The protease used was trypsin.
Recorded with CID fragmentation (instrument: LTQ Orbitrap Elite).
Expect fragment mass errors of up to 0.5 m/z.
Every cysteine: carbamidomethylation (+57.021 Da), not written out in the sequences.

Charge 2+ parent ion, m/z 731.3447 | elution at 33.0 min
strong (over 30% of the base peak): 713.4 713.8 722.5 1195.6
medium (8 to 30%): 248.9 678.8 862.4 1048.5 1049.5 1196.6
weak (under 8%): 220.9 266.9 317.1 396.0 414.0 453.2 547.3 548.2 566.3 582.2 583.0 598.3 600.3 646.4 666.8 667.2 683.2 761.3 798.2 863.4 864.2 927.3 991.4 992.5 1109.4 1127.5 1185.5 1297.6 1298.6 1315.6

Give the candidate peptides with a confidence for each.
- EHFGETDETVGLK [99%]

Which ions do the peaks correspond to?
248.9 (b2-18); 266.9 (b2); 317.1 (y3); 396.0 (b3-18); 414.0 (b3); 453.2 (b4-18); 582.2 (b5-18); 583.0 (b5-18 iso1); 598.3 (y11^2); 600.3 (b5); 646.4 (y6); 666.8 (y12^2); 683.2 (b6-18); 722.5 (precursor-18^2); 761.3 (y7); 798.2 (b7-18); 862.4 (y8); 863.4 (y8 iso1); 927.3 (b8-18); 991.4 (y9); 992.5 (y9 iso1); 1048.5 (y10); 1049.5 (y10 iso1); 1127.5 (b10-18); 1195.6 (y11); 1196.6 (y11 iso1); 1297.6 (b12-18); 1298.6 (b12-18 iso1)

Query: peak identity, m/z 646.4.
For m/z 646.4, the assignment is y6: the last 6 residues (ETVGLK), charge 1+.